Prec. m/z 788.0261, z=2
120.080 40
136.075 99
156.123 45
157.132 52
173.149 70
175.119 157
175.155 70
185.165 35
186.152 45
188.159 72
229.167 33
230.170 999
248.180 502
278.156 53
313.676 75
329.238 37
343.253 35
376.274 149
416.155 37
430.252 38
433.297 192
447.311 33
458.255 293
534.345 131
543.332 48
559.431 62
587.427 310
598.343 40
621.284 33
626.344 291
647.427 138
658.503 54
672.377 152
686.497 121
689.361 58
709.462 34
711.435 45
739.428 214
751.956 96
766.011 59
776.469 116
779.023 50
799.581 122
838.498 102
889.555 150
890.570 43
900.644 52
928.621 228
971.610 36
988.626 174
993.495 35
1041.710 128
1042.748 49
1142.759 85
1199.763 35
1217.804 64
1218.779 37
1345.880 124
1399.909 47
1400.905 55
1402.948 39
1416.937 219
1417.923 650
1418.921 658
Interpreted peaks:
230.170,intact tag
376.274,y1
433.297,y2
534.345,y3
559.431,a1
587.427,b1
647.427,y4
658.503,a2
686.497,b2
776.469,y5
779.023,parent-H2O 2+
799.581,b3
889.555,y6
928.621,b4
971.610,y7-NH3
988.626,y7
1041.710,b5
1142.759,b6
1199.763,b7
Best candidate: [TMT6plex]-K[TMT6plex]VLELTGK[TMT6plex] - almost certain
Calculated mass: 1574.0376 Da
Precursor error: +0.1 ppm
Cleavages seen: 7 of 7
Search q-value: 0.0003
Organism: Homo sapiens
Neutral mass: 1574.038 Da

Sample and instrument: Sample organism: Homo sapiens. Sample details: strain: SaOS-2; material: osteosarcoma cells; tmt mix: MST4 overexpression and empty vector control, three replicates each. Digestion of the proteins employed trypsin. Spectra were recorded on Orbitrap Fusion using HCD fragmentation.